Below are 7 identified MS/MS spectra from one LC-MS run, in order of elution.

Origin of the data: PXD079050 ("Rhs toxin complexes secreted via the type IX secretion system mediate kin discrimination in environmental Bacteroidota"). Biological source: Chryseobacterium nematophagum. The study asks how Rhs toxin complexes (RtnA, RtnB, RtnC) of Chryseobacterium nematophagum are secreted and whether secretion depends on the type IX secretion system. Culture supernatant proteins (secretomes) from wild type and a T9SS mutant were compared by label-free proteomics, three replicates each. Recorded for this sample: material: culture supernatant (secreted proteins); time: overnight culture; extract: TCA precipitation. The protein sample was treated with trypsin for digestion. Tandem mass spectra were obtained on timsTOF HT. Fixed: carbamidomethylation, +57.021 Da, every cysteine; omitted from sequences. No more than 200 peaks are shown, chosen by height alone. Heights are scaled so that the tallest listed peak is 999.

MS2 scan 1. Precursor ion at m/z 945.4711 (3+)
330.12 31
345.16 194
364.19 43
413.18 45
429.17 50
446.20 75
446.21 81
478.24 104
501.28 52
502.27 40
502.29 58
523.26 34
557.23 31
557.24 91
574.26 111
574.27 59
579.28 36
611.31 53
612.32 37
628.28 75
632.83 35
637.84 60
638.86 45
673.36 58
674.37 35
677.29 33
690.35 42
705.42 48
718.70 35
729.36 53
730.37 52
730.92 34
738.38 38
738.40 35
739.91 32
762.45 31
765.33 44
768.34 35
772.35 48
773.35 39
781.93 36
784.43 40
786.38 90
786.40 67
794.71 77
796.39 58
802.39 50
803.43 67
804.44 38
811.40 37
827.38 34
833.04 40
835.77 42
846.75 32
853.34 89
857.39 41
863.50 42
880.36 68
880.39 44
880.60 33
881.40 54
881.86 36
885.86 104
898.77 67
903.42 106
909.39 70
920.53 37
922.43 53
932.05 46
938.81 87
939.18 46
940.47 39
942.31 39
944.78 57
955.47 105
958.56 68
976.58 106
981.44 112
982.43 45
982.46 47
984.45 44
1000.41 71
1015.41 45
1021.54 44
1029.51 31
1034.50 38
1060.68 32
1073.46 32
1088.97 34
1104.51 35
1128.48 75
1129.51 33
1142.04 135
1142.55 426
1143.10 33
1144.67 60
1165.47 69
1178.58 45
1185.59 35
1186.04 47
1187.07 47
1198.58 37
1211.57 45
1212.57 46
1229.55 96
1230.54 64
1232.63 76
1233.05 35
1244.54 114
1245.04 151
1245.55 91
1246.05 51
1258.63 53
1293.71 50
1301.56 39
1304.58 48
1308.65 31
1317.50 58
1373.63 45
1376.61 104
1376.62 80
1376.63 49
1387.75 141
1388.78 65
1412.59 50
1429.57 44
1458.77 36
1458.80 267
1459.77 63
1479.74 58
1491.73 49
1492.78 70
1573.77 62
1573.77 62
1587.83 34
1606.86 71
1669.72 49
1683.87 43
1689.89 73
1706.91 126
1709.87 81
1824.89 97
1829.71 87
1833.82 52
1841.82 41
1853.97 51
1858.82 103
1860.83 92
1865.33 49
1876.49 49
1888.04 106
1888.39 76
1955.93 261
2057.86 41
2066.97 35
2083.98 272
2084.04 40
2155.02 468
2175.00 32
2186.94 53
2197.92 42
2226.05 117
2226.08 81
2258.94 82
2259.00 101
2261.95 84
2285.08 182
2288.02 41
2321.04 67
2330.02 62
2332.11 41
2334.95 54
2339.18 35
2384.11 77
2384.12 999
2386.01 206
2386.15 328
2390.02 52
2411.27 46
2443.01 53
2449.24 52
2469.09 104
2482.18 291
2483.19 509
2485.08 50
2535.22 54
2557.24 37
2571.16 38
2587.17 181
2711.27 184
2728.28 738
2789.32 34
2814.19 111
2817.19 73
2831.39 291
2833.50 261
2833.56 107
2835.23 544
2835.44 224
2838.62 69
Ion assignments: y4 478.24; y5 +T 579.28; y7 +DW 880.39; y8 +T 981.44; y9 +F 1128.48; y10 +T 1229.55; y11 +F 1376.62; y15^2 881.40; y16 +P 1858.82; b6 705.42; b7 +G 762.45; b8 +T 863.50; b9 +L 976.58; b11 +PA 1144.67; b13 +DQ 1387.75; b14 +A 1458.80; b15^2 +F 803.43; b16 +T 1706.91; b17 +F 1853.97; b23 2557.24; y16-NH3 1841.82; y20-NH3 2226.05; b9-H2O 958.56; b15-H2O 1587.83; b16-NH3 1689.89; b21-H2O 2339.18; y8 M+1 982.43
Candidates:
#1 IIEVHIGTLPADQAFTFTDWTAEMK	90%
Calculated monoisotopic mass: 2833.3997 Da | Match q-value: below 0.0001 | Neutral mass: 2833.391 Da

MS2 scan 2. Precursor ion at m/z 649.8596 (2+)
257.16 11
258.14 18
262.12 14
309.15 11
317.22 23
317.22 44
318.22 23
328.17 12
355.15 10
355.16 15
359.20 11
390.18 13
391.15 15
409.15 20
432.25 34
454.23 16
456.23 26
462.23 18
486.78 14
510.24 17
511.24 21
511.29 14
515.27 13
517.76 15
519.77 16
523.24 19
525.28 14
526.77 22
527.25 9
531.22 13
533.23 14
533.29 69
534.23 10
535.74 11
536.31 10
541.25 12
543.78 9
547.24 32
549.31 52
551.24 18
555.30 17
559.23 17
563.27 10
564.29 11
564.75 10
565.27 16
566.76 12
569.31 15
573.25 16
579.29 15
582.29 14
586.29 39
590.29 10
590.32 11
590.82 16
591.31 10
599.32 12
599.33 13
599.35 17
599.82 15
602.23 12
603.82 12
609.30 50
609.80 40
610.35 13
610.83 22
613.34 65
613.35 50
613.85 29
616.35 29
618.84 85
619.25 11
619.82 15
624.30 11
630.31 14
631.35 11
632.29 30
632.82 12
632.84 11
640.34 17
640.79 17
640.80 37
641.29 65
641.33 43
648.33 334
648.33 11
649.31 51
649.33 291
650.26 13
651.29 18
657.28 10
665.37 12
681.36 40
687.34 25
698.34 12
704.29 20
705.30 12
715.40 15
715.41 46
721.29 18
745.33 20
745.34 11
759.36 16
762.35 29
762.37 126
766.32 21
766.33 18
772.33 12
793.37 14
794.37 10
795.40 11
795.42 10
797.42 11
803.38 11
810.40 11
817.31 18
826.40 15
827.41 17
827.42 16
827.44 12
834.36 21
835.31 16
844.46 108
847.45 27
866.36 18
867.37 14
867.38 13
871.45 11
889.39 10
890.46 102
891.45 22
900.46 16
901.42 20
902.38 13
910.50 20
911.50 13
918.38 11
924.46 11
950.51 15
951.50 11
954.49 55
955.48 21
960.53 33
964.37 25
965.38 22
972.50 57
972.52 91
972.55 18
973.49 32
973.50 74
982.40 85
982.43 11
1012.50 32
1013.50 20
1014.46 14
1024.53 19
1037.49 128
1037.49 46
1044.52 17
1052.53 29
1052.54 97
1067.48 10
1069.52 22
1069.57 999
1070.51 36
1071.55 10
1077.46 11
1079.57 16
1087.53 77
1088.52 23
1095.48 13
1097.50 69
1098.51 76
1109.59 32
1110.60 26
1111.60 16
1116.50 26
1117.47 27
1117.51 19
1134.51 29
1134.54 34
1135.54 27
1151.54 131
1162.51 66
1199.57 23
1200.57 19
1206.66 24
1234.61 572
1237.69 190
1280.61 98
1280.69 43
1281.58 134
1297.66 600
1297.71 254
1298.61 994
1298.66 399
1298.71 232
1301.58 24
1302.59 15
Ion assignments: y5 616.35; y6 +V 715.41; y7 +E 844.46; y8 +Q 972.52; y9 +P 1069.57; y10^2 +K 599.33; b7 797.42; b8 +L 910.50; b9 +N 1024.53; y2-H2O 257.16; y2-NH3 258.14; y5-NH3 599.32; y7-NH3 827.42; y8-H2O 954.49; y8-NH3 955.48; y9-NH3 1052.53; y9-NH3^2 526.77; y10-H2O^2 590.32; y10-NH3^2 590.82; b6-H2O 665.37; p 1298.71; int PQEV 454.23; int PQEVNL 681.36; b8 M+1 911.50
Candidates:
#1 TKPQEVNLNQK	99%
Calculated monoisotopic mass: 1297.6990 Da | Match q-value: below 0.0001 | Neutral mass: 1297.705 Da
Likely also present: FNM[Oxidation]KNDTDLGK, charge 2, m/z 649.81; its peaks: y3 317.22; b3 409.15; y4 432.25; y5 533.29; b5 651.29; y7 762.37; b6 766.32; b7 867.37; y8 890.46; b8 982.40; y9 1037.49; b9 1095.48; y10 1151.54

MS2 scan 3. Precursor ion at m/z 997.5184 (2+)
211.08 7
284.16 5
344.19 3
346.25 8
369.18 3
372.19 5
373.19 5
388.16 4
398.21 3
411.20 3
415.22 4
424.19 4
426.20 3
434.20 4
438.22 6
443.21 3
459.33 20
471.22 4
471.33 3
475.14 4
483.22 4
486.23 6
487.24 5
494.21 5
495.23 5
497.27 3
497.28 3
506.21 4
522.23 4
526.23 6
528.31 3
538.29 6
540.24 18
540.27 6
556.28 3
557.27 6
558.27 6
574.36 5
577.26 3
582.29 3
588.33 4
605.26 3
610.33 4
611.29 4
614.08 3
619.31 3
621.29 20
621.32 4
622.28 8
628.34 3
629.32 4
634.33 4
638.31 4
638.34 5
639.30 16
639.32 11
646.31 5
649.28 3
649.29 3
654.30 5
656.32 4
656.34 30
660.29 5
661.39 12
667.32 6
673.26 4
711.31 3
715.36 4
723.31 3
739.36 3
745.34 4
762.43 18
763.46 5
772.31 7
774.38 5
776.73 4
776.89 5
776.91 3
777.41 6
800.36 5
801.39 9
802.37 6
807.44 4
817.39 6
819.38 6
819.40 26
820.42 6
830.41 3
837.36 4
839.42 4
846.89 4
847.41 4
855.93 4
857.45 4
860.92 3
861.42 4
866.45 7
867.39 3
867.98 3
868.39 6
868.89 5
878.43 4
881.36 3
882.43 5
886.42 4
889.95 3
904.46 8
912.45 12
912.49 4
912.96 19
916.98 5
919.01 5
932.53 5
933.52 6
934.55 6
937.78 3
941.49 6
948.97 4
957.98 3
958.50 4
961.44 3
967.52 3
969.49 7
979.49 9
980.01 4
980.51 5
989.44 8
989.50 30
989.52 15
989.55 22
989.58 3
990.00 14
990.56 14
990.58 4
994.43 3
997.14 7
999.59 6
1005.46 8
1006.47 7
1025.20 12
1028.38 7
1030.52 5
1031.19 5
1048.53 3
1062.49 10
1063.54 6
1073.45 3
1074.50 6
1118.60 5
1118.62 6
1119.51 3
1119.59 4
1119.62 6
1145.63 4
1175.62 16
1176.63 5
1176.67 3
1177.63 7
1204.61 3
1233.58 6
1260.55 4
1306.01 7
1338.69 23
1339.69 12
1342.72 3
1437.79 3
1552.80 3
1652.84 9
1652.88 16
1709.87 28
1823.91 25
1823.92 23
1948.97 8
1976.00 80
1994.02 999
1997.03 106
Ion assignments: y3 +AKK 346.25; y4 +I 459.33; y5 +D 574.36; y6 +S 661.39; y7 +T 762.43; y9 +GL 932.53; y10 +G 989.55; y11 +E 1118.60; y12 +G 1175.62; y13 +Y 1338.69; y16 +TNV 1652.84; y17 +G 1709.87; y18 +N 1823.92; y18^2 912.45; b6 557.27; b7 +V 656.34; b8 +Y 819.40; b10 +GE 1005.46; b11 +G 1062.49; b12 +G 1119.51; b5-NH3 426.20; b6-NH3 540.24; b7-NH3 639.30; b8-H2O 801.39; b8-NH3 802.37; a7 628.34; p 1994.02; y18^2 M+1 912.96; y10 M+1 990.56; b10 M+1 1006.47; y12 M+1 1176.63; y12 M+2 1177.63; y13 M+1 1339.69
Candidates:
#1 GINGTNVYGEGGLTSDIAKK	90%
Calculated monoisotopic mass: 1993.0116 Da | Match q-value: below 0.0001 | Neutral mass: 1993.022 Da

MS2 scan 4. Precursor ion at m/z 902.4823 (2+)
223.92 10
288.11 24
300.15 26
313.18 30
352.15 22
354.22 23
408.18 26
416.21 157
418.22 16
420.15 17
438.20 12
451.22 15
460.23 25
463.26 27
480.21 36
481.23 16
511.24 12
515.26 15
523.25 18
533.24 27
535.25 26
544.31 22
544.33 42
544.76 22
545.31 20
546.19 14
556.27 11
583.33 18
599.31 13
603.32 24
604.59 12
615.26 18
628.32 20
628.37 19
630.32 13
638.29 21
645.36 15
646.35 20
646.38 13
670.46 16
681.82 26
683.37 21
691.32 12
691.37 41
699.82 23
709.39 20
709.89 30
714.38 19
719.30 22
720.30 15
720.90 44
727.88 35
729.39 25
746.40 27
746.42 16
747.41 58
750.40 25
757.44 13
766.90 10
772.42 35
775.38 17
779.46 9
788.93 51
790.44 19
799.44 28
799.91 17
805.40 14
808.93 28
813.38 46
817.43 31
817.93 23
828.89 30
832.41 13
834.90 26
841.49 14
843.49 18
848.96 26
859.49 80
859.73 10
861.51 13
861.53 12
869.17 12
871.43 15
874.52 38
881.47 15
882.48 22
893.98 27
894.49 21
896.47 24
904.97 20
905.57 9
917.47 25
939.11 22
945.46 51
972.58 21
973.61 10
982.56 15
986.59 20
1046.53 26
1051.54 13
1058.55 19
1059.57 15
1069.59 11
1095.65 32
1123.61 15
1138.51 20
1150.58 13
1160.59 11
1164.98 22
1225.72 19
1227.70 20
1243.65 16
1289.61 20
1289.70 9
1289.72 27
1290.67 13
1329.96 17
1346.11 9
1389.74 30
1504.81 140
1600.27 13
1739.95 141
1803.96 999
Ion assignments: y4 416.21; y5 +K 544.31; y6 +T 645.36; y7 +T 746.40; y8 +L 859.49; y9 +L 972.58; y12 +GM[Oxidation]L 1289.72; y13^2 +Q 709.39; y14 +S 1504.81; y15^2 +E 817.43; b7 719.30; b9 +LL 945.46; b10 +L 1058.55; y6-NH3 628.32; y7-NH3 729.39; y8-H2O 841.49; y12-CH4SO 1225.72; b12-NH3 1243.65; a9 917.47; p-NH3^2 893.98; p 1803.96; y13^2 M+1 709.89; b7 M+1 720.30; y15^2 M+1 817.93
Candidates:
#1 GIESQGM[Oxidation]LLLTTKPDGK	99%
Calculated monoisotopic mass: 1802.9448 Da | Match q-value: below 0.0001 | Species: Chryseobacterium nematophagum | Neutral mass: 1802.950 Da

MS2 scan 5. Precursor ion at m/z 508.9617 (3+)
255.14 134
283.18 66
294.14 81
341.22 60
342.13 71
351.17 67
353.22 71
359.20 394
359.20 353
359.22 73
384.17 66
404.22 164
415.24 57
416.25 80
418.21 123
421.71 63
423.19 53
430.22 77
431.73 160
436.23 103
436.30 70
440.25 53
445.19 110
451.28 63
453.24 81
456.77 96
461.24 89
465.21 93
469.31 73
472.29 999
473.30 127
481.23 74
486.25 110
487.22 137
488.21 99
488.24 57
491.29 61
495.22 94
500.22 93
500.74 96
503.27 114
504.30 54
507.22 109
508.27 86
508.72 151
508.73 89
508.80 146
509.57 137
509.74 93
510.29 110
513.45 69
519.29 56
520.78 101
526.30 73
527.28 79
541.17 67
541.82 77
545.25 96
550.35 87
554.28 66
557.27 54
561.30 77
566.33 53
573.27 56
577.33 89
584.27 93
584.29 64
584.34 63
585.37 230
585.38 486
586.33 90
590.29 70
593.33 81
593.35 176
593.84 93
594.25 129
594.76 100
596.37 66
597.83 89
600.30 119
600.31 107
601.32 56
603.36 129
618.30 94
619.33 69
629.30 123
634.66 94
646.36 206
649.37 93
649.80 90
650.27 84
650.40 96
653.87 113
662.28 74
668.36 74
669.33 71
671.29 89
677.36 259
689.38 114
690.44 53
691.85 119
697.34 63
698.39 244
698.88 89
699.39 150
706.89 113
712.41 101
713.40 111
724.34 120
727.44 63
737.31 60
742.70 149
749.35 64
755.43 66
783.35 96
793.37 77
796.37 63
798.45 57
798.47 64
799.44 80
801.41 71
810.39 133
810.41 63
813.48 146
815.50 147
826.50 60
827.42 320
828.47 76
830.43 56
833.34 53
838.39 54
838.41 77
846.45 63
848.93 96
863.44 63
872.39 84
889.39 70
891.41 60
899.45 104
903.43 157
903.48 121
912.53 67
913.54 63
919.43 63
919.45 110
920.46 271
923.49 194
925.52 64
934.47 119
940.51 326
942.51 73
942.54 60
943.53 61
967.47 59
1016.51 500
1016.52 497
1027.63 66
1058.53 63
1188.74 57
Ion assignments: y3 +SPR 359.20; y4 +I 472.29; y5 +I 585.37; y7 +DI 813.48; y8 +E 942.51; y11^2 +INK 649.37; b3 +INI 341.22; b6 +NKE 712.41; b7 +D 827.42; b8 +I 940.51; y2-NH3 255.14; b5-NH3 566.33; b5-H2O^2 283.18; b7-NH3 810.39; b8-NH3 923.49; int KEDI 486.25
Candidates:
#1 ININKEDIIISPR	99%
Calculated monoisotopic mass: 1523.8671 Da | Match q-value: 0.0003 | Neutral mass: 1523.863 Da

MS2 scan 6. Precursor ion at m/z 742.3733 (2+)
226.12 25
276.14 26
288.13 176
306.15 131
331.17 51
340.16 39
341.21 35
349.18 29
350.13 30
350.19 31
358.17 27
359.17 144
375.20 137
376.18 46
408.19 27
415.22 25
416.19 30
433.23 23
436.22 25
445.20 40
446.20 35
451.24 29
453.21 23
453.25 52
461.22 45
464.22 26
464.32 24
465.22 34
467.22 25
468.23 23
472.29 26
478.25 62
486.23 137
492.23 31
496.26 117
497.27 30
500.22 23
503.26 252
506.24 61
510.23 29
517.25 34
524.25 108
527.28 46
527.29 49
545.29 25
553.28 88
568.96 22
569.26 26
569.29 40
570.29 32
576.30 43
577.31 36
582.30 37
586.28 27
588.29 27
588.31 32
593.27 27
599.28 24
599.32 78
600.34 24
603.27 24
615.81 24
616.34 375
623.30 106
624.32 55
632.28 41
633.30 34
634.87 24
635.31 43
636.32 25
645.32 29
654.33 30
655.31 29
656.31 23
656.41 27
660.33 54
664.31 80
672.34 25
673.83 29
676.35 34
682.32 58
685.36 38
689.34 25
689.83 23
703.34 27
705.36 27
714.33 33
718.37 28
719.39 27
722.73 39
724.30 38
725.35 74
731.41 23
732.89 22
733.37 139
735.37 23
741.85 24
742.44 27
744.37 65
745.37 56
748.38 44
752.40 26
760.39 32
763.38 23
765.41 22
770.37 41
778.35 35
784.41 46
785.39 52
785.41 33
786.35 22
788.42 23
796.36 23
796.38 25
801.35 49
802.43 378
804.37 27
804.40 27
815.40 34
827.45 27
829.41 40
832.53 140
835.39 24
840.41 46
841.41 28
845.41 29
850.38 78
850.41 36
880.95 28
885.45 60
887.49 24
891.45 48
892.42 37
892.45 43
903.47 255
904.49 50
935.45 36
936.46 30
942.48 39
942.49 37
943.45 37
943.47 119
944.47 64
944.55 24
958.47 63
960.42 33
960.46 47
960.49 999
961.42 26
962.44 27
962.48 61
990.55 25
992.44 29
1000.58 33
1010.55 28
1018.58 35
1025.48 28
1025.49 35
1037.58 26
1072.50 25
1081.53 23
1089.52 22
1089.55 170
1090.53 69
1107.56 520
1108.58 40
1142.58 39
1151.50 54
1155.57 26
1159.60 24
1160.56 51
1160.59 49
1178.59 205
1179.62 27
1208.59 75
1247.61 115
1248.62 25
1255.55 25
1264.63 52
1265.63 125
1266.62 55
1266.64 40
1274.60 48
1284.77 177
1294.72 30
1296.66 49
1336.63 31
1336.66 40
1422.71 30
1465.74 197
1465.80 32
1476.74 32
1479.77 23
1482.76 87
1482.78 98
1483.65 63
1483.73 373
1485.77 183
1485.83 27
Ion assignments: y3 +NNK 375.20; y4 +Q 503.26; y5 +L 616.34; y6 +W 802.43; y7 +T 903.47; y8 +G 960.49; y9 +F 1107.56; y10 +A 1178.59; y11 +S 1265.63; y12 +A 1336.66; b3 +FAS 306.15; b5 +AF 524.25; b7 +GT 682.32; y3-NH3 358.17; y4-NH3 486.23; y5-NH3 599.32; y6-NH3 785.39; y7-H2O 885.45; y8-H2O 942.48; y8-NH3 943.47; y9-H2O 1089.55; y9-NH3 1090.53; y10-H2O 1160.59; y11-H2O 1247.61; y11-H2O^2 624.32; b3-H2O 288.13; b4-H2O 359.17; b5-H2O 506.24; b7-H2O 664.31; b8-H2O 850.38; a5 496.26; a7 654.33; p-H2O^2 733.37; p 1483.73; int AFG 276.14; int FGTW 492.23; y8-NH3 M+1 944.47; y11-H2O M+1 1248.62; y11 M+1 1266.62
Candidates:
#1 FASAFGTWLQNNK	99%
Calculated monoisotopic mass: 1482.7256 Da | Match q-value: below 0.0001 | Species: Chryseobacterium nematophagum | Neutral mass: 1482.732 Da

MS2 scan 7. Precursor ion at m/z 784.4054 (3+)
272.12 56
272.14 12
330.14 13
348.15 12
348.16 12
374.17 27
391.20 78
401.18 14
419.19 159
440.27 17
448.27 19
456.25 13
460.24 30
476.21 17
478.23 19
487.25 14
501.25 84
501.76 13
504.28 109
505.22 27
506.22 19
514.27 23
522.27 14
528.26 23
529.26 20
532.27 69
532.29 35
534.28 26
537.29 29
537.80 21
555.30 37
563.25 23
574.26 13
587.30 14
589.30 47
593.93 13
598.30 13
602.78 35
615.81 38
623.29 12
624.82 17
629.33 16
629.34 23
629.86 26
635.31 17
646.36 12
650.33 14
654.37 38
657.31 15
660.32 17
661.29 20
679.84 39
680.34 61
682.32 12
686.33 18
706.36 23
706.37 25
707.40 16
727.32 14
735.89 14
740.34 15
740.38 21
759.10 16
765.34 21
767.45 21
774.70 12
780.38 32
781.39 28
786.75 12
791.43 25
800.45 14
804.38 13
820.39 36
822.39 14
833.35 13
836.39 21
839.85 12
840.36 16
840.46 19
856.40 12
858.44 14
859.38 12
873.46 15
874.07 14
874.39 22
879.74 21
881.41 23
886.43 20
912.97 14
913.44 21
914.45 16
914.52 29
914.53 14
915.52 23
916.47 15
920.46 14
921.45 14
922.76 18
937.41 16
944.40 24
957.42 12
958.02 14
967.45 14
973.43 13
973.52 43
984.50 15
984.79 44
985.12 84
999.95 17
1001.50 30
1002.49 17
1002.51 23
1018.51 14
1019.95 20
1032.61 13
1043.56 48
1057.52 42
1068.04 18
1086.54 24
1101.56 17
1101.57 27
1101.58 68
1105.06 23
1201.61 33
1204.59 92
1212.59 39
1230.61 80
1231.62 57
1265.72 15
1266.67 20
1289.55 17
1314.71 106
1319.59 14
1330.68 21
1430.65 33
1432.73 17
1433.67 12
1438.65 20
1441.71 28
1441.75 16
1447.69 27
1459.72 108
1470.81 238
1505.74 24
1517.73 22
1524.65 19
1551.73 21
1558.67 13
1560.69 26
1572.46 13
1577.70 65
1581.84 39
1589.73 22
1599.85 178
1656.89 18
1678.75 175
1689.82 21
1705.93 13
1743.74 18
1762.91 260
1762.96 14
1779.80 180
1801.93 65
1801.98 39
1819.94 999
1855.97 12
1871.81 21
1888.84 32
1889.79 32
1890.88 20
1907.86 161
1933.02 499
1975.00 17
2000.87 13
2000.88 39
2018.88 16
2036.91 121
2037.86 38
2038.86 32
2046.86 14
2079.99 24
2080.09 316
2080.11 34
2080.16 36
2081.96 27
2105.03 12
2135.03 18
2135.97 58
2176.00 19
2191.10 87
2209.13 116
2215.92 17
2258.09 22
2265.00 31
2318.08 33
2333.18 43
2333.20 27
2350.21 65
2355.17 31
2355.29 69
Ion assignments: y3 +KHR 440.27; y4 +D 555.30; y5 +V 654.37; y6 +L 767.45; y7 +F 914.52; y8 +E 1043.56; y10^2 +TI 629.34; y11 +G 1314.71; y12^2 +V 707.40; y13 +G 1470.81; y14 +E 1599.85; y15 +Y 1762.91; y16 +G 1819.94; y17 +I 1933.02; y18 +F 2080.09; y19 +E 2209.13; y19^2 1105.06; b3 +AAE 272.12; b4 +F 419.19; b5 +I 532.27; b6 +G 589.30; b8 +YE 881.41; y4-H2O 537.29; y14-H2O 1581.84; y14-H2O^2 791.43; y16-H2O 1801.93; y17-H2O^2 958.02; y19-H2O 2191.10; b4-H2O 401.18; b5-H2O 514.27; a4 391.20; a5 504.28; y7 M+1 915.52
Candidates:
#1 AAEFIGYEGVGTIEFLVDKHR	99%
Calculated monoisotopic mass: 2350.1957 Da | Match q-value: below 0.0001 | Species: Chryseobacterium nematophagum | Neutral mass: 2350.194 Da